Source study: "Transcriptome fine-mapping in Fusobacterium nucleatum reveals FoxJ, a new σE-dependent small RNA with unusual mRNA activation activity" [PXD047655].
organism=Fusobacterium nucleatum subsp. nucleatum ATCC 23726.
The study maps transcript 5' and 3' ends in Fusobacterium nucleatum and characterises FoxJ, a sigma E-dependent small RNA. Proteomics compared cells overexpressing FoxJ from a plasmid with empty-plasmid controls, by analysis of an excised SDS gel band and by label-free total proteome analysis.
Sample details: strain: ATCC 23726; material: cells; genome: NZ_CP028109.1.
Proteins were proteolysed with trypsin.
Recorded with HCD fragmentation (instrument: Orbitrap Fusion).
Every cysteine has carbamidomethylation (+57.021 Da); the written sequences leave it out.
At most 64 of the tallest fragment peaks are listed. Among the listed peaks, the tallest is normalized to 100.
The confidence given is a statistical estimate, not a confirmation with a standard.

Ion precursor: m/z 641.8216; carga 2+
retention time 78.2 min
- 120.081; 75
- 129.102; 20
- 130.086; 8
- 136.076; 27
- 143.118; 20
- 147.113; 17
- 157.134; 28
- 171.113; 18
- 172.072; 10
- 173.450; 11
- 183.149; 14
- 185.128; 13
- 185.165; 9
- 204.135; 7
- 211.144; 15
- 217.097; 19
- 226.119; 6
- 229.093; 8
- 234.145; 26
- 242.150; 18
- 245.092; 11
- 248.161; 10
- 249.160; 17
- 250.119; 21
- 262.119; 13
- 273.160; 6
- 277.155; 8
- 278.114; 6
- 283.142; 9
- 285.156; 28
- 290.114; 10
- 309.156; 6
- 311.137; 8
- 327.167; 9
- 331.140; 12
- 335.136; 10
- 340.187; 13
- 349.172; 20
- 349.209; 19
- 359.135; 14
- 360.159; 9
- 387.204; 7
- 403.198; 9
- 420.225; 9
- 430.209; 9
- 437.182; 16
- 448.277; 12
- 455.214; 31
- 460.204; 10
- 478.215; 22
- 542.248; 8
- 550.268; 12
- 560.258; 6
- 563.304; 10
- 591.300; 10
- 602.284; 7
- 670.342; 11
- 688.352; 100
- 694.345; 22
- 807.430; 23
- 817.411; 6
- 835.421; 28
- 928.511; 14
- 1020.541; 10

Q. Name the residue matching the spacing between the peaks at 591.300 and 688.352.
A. The spacing of 97.052 matches proline (P), whose residue mass is 97.053.

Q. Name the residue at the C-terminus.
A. Lysine, symbol K.

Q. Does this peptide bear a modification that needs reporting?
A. No, there is none to report.

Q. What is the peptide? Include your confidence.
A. LGNYFPLEDSK (confidence 99%)

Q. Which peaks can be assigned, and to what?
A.
  147.113 y1+
  234.145 y2+
  349.172 y3+
  478.215 y4+
  591.300 y5+
  688.352 y6+
  835.421 y7+
  171.113 b2+
  285.156 b3+
  129.102 y1-H2O+
  130.086 y1-NH3+
  460.204 y4-H2O+
  670.342 y6-H2O+
  817.411 y7-H2O+
  430.209 b4-H2O+
  143.118 a2+
  172.072 int GN
  183.149 int PL-CO
  211.144 int PL
  250.119 int NY-CO
  278.114 int NY
  283.142 int YF-CO
  311.137 int YF
  335.136 int GNY
  340.187 int PLE
  455.214 int PLED
  542.248 int PLEDS
  120.081 immonium F
  136.076 immonium Y